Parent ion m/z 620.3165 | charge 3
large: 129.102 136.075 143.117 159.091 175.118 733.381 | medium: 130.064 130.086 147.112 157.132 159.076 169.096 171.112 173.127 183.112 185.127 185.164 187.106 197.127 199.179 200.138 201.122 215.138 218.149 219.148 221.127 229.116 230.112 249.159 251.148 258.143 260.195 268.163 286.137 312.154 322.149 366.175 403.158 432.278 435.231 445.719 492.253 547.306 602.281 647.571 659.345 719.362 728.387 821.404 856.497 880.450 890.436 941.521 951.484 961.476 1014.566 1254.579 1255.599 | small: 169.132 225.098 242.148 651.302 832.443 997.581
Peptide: (cam)-IPSHLTDSAFWDTLAK
ID confidence: high, 85%
Could also be: anything else (very low, 15%)
Chemical formula: C85H127N21O26
Monoisotopic mass: 1857.9261 Da
Matched intensity: 61%
From protein: Uncharacterized protein (PTTT1_LOCUS10079, A0A8J9X474)
Taxon: Phaeodactylum tricornutum
Precursor neutral mass: 1857.928 Da
Residues the ladder does not order: S3-H4, T6-D7, T13-L14
Assignments: 129.102 is y1-H2O, 130.086 is y1-NH3, 143.117 is a1, 147.112 is y1, 157.132 is LA-CO internal, 159.076 is SA internal, 159.091 is immonium W, 171.112 is b1, 185.127 is LA internal, 197.127 is LT-H2O internal, 200.138 is y2-H2O, 201.122 is y2-NH3, 215.138 is LT internal, 218.149 is y2, 225.098 is SH internal, 251.148 is HL internal, 268.163 is b2, 322.149 is PSH internal, 403.158 is WDT internal, 432.278 is y4, 435.231 is PSHL internal, 445.719 is b8-H2O 2+, 492.253 is b4, 547.306 is y5, 651.302 is PSHLTD internal, 733.381 is y6, 821.404 is b7, 880.450 is y7, 890.436 is b8-H2O, 951.484 is y8, 961.476 is b9-H2O, 1254.579 is y11

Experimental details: Sample source (organism): Phaeodactylum tricornutum. Recorded for this sample: material: cells. Proteins were cut into peptides with trypsin. The instrument used was Q Exactive Plus.